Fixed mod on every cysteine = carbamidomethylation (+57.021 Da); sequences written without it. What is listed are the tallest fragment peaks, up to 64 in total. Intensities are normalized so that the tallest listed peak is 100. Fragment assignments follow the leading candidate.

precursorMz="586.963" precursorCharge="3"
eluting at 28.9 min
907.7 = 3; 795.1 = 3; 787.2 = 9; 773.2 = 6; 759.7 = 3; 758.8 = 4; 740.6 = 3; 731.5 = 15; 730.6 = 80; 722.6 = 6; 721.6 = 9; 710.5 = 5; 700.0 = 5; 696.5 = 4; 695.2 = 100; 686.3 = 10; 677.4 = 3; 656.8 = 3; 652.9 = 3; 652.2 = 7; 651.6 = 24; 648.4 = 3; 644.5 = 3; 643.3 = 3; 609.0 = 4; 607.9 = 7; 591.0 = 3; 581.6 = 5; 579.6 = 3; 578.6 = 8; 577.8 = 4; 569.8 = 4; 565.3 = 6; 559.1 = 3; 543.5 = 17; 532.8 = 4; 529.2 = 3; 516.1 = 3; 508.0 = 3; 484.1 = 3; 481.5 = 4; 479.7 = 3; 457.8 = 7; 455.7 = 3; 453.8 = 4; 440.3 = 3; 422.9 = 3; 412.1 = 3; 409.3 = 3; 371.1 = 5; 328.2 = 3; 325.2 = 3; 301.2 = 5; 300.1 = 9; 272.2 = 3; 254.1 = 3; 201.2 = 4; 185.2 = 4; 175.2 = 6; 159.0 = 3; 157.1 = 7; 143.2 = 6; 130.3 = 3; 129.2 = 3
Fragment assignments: 175.2 y1 +R; 543.5 y11^2; 651.6 y13^2 +SE; 695.2 y14^2 +S; 730.6 y15^2 +A; 787.2 y16^2 +I; 300.1 b3 +ADI; 371.1 b4 +A; 721.6 y15-18^2; 159.0 a2; 272.2 a3; 686.3 y14-17^2 or y14-18^2
Putative peptide: ADIASSEGNGTARPSLGR
Est. probability: 99%
Lower-ranked matches: none close
Molecular formula: C70H119N25O28
Theoretical neutral mass: 1757.8656 Da
Bonds covered: 6 of 17
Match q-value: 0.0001
Source protein: DNA polymerase III subunit gamma/tau (dnaX, A0AAX3WK65)
Precursor neutral mass: 1757.867 Da

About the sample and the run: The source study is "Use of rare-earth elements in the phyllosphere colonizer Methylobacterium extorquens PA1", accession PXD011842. Species of origin: Methylorubrum extorquens PA1. Sample conditions: strain: PA1; material: bacterial cells. enzyme=trypsin. The fragmentation method was HCD, and the measurements were made on Orbitrap Fusion. Expect fragment mass errors of up to 0.5 m/z.